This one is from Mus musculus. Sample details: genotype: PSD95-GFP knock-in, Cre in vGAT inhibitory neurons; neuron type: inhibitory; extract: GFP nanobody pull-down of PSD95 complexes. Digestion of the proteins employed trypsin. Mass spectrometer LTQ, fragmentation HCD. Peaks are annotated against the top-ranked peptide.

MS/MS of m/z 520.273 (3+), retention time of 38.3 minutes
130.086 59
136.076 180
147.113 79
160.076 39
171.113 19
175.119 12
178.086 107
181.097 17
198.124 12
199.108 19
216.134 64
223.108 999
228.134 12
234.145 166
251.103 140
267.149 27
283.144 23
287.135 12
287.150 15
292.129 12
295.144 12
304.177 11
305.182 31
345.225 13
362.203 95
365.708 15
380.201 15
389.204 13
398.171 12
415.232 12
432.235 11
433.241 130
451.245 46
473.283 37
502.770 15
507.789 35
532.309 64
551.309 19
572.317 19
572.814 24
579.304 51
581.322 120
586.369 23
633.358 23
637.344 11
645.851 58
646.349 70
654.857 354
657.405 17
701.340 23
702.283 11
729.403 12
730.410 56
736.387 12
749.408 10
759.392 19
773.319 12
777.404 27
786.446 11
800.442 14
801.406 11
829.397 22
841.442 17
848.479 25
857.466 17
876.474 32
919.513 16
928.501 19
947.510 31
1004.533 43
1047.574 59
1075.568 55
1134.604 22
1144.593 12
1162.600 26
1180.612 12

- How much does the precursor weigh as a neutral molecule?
  From (m/z − 1.00728) × 3 we get 1557.797 Da.

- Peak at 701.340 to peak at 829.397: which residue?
  The difference is 128.057, which corresponds to glutamine (Q), residue mass 128.059.

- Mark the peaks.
  - y1-NH3+, 130.086
- imm. Y, 136.076
- y1+, 147.113
- VA internal, 171.113
- PT-H2O internal, 181.097
- PT internal, 199.108
- y2-H2O+, 216.134
- a2+, 223.108
- VAG internal, 228.134
- y2+, 234.145
- b2+, 251.103
- FF-CO internal, 267.149
- AGAS internal, 287.135
- FF internal, 295.144
- FR internal, 304.177
- y3+, 305.182
- y4+, 362.203
- y8++, 365.708
- b3+, 398.171
- y5-H2O+, 415.232
- FRQ internal, 432.235
- y5+, 433.241
- FFR internal, 451.245
- y10++, 507.789
- y6+, 532.309
- y11-H2O++, 572.317
- y11-NH3++, 572.814
- FFRQ internal, 579.304
- y11++, 581.322
- y7+, 633.358
- y12-H2O++, 645.851
- y12-NH3++, 646.349
- y12++, 654.857
- b5+, 701.340
- y8+, 730.410
- y13++, 736.387
- a6+, 801.406
- b6+, 829.397
- y9-NH3+, 841.442

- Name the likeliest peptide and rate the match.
  #1 SYFFRQPTVAGASK, 99%

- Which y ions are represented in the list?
  y1, y2, y3, y4, y5, y6, y7, y8, y10, y11, y12 and y13.

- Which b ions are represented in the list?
  b2, b3, b5 and b6.

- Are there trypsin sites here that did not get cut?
  The count is 1, after R5.